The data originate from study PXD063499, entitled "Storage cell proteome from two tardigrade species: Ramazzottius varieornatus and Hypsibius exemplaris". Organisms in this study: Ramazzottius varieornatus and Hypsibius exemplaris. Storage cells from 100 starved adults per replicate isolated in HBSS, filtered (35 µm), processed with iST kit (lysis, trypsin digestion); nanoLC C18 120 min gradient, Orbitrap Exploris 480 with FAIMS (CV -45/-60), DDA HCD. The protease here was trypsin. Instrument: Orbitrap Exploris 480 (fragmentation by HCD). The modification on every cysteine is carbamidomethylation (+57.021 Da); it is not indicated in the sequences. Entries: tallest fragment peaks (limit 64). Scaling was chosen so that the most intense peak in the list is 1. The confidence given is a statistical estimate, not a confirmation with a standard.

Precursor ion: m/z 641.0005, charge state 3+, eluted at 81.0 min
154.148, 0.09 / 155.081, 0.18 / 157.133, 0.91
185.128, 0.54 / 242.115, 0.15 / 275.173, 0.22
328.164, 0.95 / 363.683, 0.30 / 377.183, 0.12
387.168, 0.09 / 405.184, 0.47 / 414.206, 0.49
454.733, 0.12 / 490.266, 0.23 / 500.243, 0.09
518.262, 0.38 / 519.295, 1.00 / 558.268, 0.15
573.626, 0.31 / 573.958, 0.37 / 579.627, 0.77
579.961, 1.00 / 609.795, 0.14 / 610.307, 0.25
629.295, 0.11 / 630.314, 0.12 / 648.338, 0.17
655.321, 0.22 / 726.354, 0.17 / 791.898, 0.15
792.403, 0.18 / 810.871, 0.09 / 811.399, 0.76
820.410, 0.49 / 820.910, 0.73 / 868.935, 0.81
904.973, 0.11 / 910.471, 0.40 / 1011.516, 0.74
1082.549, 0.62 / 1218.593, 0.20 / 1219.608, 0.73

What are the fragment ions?
155.081 → int PG
157.133 → a2
185.128 → b2
242.115 → int PGS
275.173 → y3
518.262 → int PGSYI
519.295 → y5
579.627 → y16+++
579.961 → y16+++ iso1
610.307 → y11++
648.338 → y6
655.321 → int PGSYIH
791.898 → y14++
792.403 → y14++ iso1
811.399 → y7
820.410 → y15++
820.910 → y15++ iso1
868.935 → y16++
910.471 → b9
1011.516 → b10
1082.549 → y10
1219.608 → y11

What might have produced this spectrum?
1. LAPGSYIHATVYEPFGAK 99%